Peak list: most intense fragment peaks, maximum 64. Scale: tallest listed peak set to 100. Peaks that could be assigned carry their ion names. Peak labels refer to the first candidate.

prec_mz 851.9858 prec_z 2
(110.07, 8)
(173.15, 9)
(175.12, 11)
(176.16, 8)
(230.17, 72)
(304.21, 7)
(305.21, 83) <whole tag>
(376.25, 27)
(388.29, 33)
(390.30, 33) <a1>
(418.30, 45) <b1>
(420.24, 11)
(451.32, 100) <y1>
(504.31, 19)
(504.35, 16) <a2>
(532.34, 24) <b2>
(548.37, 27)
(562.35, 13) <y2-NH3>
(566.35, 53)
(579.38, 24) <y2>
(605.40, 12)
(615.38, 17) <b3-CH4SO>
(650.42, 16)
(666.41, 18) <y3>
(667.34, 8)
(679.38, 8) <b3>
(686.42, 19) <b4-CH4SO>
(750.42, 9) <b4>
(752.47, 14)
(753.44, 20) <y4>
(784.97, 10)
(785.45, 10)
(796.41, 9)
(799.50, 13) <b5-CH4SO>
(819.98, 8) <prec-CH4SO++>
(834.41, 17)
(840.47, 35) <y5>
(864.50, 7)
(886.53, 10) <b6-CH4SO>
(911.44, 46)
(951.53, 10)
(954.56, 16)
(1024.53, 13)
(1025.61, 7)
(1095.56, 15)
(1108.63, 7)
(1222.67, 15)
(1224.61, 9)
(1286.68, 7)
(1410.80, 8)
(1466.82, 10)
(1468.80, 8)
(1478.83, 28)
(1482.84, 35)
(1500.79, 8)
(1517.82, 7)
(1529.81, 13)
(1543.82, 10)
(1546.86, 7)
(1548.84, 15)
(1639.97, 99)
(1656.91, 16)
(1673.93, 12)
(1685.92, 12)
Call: [TMTpro]-LNM[Oxidation]ALSSSQK[TMTpro] (secure)
Molecular formula: C60[13C]14H129N15[15N]4O23S | Calculated mass: 1701.9581 Da | Matched intensity: 38% | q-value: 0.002 | Protein: Golgb1 protein (Golgb1, B2RWW2) | Species: Mus musculus

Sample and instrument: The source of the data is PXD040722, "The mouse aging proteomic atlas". The sample originates from Mus musculus. Sample conditions: strain: C57BL/6J; genotype: wild type; mixed in run: ages 6, 15, 24 and 30 months. The sample was digested using trypsin. Data acquired on Orbitrap Fusion Lumos.